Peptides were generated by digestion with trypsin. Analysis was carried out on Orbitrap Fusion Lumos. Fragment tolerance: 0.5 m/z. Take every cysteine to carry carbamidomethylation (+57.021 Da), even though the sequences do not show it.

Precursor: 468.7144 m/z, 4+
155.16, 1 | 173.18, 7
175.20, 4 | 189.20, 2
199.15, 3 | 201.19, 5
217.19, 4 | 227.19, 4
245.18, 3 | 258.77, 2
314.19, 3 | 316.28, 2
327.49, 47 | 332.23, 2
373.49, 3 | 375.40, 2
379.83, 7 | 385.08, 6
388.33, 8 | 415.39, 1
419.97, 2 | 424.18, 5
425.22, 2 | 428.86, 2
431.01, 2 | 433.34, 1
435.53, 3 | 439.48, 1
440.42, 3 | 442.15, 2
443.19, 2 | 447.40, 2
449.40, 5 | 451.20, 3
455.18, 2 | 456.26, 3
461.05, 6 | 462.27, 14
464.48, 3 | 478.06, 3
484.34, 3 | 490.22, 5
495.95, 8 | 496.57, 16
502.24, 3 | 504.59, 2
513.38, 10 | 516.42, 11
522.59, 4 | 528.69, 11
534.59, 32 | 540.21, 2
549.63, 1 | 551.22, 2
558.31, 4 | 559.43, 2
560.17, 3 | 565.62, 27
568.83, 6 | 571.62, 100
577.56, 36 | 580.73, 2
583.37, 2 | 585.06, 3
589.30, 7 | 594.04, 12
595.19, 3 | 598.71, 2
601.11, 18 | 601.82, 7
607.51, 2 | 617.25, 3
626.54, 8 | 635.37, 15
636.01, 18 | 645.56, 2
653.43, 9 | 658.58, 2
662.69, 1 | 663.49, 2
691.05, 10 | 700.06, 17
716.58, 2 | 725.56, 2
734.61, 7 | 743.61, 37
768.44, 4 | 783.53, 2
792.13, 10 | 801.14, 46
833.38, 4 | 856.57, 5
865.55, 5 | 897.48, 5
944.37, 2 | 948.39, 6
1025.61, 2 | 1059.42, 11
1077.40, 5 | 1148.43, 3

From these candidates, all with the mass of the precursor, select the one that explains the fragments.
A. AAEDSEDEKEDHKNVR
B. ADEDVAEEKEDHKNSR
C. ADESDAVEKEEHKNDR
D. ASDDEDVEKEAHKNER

The answer is A.

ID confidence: 0.99
Explained peaks: 175.20 [y1]; 388.33 [y3]; 516.42 [y4]; 653.43 [y5]; 327.49 [y5++]; 768.44 [y6]; 897.48 [y7]; 1025.61 [y8]; 513.38 [y8++]; 700.06 [y11++]; 743.61 [y12++]; 801.14 [y13++]; 534.59 [y13+++]; 865.55 [y14++]; 577.56 [y14+++]; 691.05 [y11-H2O++]; 792.13 [y13-H2O++]; 456.26 [b5-H2O]; 601.11 [y15+++ or b11-H2O++]; 635.37 [y10++ or y5-H2O]